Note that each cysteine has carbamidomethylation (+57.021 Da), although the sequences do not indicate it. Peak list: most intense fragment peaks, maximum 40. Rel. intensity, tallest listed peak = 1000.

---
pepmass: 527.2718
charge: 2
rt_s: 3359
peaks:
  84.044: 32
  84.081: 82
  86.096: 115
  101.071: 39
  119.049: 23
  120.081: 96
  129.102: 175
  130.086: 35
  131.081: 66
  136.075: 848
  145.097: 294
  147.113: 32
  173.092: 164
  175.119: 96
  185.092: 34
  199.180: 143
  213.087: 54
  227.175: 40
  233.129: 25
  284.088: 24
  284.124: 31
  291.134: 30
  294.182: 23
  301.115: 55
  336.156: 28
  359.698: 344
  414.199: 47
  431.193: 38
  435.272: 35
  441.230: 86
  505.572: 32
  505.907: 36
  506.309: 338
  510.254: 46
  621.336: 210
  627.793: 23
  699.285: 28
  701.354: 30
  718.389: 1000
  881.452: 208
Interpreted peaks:
* 175.12 = y1 +R
* 435.27 = y3 +FI
* 506.31 = y4 +A
* 621.34 = y5 +N[+0.9840]
* 718.39 = y6 +P
* 359.70 = y6^2
* 881.45 = y7 +Y
* 441.23 = y7^2
* 173.09 = b2 +TA
* 336.16 = b3 +Y
* 145.10 = a2
* 185.09 = int PN[+0.9840]-CO
* 213.09 = int PN[+0.9840]
* 284.12 = int PN[+0.9840]A
* 431.19 = int PN[+0.9840]AF
* 86.10 = immonium L/I
* 120.08 = immonium F
* 136.08 = immonium Y
Best match: TAYPN[+0.9840]AFIR
P(correct): 99%
Other possibilities: none close
Formula: C49H72N12O14 | Mass error: -0.0 ppm | Share of listed intensity explained: 79% | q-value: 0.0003 | Source protein: Ribulose bisphosphate carboxylase small subunit, chloroplastic (RBCS, A0A9D5BGR9) | Position in protein: 149-157 | Protein's organism: Pisum sativum | Residues whose order the peaks leave open: T1-A2, F7-I8

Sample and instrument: Sample species: Lathyrus oleraceus. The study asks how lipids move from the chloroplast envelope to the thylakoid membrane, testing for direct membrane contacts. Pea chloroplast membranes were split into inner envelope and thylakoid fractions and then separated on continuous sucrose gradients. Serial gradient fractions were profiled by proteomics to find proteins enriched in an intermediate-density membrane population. Recorded for this sample: material: chloroplast membrane fraction; extract: sucrose gradient membrane fraction, in-gel tryptic digest. Proteins were proteolysed with trypsin. Source instrument: Orbitrap Eclipse.